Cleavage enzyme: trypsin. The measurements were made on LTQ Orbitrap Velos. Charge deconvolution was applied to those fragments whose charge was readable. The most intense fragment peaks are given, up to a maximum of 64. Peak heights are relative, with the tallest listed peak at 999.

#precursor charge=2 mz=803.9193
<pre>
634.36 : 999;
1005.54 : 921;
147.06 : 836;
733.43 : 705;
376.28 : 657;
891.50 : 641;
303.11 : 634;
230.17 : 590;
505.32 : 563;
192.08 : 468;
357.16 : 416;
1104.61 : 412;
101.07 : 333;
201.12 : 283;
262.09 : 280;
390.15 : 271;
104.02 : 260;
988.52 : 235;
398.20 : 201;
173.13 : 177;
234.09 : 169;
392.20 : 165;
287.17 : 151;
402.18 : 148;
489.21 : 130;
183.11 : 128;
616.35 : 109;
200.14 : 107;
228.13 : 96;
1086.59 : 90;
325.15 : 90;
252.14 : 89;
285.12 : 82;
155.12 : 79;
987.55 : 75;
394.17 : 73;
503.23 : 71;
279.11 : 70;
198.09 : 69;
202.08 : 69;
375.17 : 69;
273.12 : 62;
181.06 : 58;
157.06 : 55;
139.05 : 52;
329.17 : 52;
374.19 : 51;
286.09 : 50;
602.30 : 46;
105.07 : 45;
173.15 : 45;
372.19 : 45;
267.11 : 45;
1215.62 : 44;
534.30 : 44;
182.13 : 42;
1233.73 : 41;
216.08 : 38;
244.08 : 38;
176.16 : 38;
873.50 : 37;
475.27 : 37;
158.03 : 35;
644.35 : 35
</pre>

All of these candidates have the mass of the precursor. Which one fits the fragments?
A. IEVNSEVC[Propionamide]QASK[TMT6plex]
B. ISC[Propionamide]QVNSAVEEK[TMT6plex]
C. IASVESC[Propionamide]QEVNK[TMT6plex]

Answer: B (ISC[Propionamide]QVNSAVEEK[TMT6plex]). The number of matched b and y ions is 1 for A, 11 for B and 1 for C.

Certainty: 99%
Fragment annotation: 634.36 [y3+], 1005.54 [y7+], 733.43 [y4+], 376.28 [y1+], 891.50 [y6+], 303.11 [internal C[Propionamide]Q], 230.17 [cleaved tag], 505.32 [y2+], 357.16 [b3-H2O+], 1104.61 [y8+], 101.07 [Imm-Q], 201.12 [b2+], 262.09 [internal SC[Propionamide]], 390.15 [internal SC[Propionamide]Q], 988.52 [y7-NH3+], 173.13 [a2+], 234.09 [internal SC[Propionamide]-CO], 402.18 [internal C[Propionamide]QV], 489.21 [internal SC[Propionamide]QV], 183.11 [b2-H2O+], 616.35 [y3-H2O+], 200.14 [internal QV-CO], 228.13 [internal QV], 503.23 [b4+], 202.08 [internal NS], 375.17 [b3+], 273.12 [internal NSA], 602.30 [b5+], 372.19 [internal VNSA], 244.08 [internal SC[Propionamide]-H2O], 873.50 [y6-H2O+]